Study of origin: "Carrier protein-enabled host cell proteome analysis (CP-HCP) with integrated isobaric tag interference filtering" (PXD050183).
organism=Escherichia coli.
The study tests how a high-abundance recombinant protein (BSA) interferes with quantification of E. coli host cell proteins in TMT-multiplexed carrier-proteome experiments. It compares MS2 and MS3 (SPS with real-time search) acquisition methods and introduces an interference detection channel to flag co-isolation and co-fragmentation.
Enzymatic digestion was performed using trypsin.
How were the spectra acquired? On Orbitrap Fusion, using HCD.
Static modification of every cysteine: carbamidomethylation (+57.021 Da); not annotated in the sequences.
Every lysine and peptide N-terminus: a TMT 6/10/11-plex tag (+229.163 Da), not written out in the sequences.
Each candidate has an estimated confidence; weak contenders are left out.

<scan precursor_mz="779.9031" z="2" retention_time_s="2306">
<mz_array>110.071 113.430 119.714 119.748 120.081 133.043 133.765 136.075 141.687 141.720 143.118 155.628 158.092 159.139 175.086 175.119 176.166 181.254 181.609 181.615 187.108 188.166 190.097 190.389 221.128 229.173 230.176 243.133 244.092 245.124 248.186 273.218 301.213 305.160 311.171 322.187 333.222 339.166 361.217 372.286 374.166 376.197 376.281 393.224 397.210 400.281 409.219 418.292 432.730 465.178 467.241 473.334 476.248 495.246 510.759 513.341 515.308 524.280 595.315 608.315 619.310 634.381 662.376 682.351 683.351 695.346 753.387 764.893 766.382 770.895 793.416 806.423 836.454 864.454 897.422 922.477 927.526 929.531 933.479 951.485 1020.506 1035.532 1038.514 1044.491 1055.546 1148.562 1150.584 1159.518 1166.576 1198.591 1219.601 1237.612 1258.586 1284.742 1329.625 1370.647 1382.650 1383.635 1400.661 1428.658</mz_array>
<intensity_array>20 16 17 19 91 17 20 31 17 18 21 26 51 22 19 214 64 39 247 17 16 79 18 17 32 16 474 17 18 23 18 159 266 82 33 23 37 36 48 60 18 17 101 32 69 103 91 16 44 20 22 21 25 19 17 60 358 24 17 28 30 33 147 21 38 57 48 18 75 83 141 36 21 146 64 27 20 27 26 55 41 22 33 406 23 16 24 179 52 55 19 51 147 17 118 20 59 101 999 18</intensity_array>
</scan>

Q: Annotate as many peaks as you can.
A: 120.08 (immonium F); 158.09 (y1-NH3); 175.12 (y1); 301.21 (b1); 305.16 (y2-NH3); 322.19 (y2); 339.17 (y6-H2O++); 372.29 (a2); 374.17 (internal ASSQ); 376.20 (y3-NH3); 393.22 (y3); 400.28 (b2); 465.18 (internal DFMA); 515.31 (b3); 608.32 (y5); 634.38 (a4); 662.38 (b4); 695.35 (y6); 766.38 (y7); 770.90 (precursor-H2O++); 793.42 (b5); 836.45 (a6); 864.45 (b6); 897.42 (y8); 933.48 (b7-H2O); 951.49 (b7); 1020.51 (b8-H2O); 1038.51 (b8); 1044.49 (y9); 1148.56 (b9-H2O); 1159.52 (y10); 1166.58 (b9); 1219.60 (b10-H2O); 1237.61 (b10); 1258.59 (y11)

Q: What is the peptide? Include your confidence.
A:
1. AVDFMASSQAFR (confidence 0.99)

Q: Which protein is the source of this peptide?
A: Uncharacterized protein YibT (yibT, P0C265), residues 15 to 26.